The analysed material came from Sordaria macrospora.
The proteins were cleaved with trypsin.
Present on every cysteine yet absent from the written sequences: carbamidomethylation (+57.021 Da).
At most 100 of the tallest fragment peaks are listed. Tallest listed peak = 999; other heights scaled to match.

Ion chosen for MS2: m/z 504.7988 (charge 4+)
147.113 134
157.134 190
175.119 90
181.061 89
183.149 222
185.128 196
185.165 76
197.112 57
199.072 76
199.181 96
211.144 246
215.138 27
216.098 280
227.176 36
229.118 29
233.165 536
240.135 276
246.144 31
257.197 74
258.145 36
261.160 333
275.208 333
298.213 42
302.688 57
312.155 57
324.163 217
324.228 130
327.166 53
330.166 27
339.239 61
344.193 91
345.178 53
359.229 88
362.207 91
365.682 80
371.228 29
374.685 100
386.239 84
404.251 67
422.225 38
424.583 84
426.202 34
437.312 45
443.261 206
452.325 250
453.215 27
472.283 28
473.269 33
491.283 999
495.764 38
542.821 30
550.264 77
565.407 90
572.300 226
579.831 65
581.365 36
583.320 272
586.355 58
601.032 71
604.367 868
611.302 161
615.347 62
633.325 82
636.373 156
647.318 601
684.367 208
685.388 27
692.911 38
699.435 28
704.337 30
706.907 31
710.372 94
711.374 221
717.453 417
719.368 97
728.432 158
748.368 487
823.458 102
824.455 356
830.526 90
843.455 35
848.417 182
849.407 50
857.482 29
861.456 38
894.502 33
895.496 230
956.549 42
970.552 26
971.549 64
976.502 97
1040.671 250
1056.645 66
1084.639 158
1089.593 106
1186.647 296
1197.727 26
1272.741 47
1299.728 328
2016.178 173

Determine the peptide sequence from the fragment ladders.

From precursor m/z 504.7988 and charge 4+, the neutral mass comes to 2015.166 Da.

y series, C-terminal end first, starting from the mass of water plus a proton (19.018):
y1 147.113: +128.095 = K
y2 275.208: +128.095 = K
y3 404.251: +129.043 = E
y4 491.283: +87.032 = S
y5 604.367: +113.084 = L/I
y6 717.453: +113.086 = L/I
y7 830.526: +113.073 = L/I
y9 1040.671: +210.145 = a gap that may be L/I + P (this step gives no order)
Final y -> MH+: 975.50 = a gap, not read here

The b ions, taken from the N-terminus, build up from a proton (1.007):
b2 216.098: +215.091 = a gap that may be N + T, or Q + S (this step gives no order)
b3 344.193: +128.095 = K
b4 443.261: +99.068 = V
b5 572.300: +129.039 = E
b6 719.368: +147.068 = F
b7 848.417: +129.049 = E
b8 976.502: +128.085 = K
b10 1186.647: +210.145 = a gap that may be L/I + P (this step gives no order)
b11 1299.728: +113.081 = L/I

That gives [215.091]KVEFEK[210.145]LLLSEKK; these steps do not settle the rest. L stands for leucine or isoleucine, which have the same mass.

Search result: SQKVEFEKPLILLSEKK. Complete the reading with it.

- SQ: calculated 215.091, observed 215.091
- PL: calculated 210.137, observed 210.145
Its calculated mass is 2015.167 Da, and the precursor gives 2015.166.

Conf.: 99%
Fragment matches: 147.113: y_1+; 275.208: y_2+; 404.251: y_3+; 491.283: y_4+; 246.144: y_4++; 604.367: y_5+; 302.688: y_5++; 717.453: y_6+; 359.229: y_6++; 830.526: y_7+; 1040.671: y_9+; 601.032: y_15+++; 216.098: b_2+; 344.193: b_3+; 443.261: b_4+; 572.300: b_5+; 719.368: b_6+; 848.417: b_7+; 976.502: b_8+; 1186.647: b_10+; 1299.728: b_11+; 706.907: b_12++; 257.197: y_2-H2O+; 386.239: y_3-H2O+; 473.269: y_4-H2O+; 586.355: y_5-H2O+; 699.435: y_6-H2O+; 956.549: y_16-NH3++; 199.072: b_2-NH3+; 327.166: b_3-NH3+; 2016.178: precursor+; 312.155: LSE-H2O internal; 324.228: PLI internal; 330.166: LSE internal; 339.239: KPL internal; 345.178: SEK internal; 437.312: PLIL internal; 452.325: KPLI internal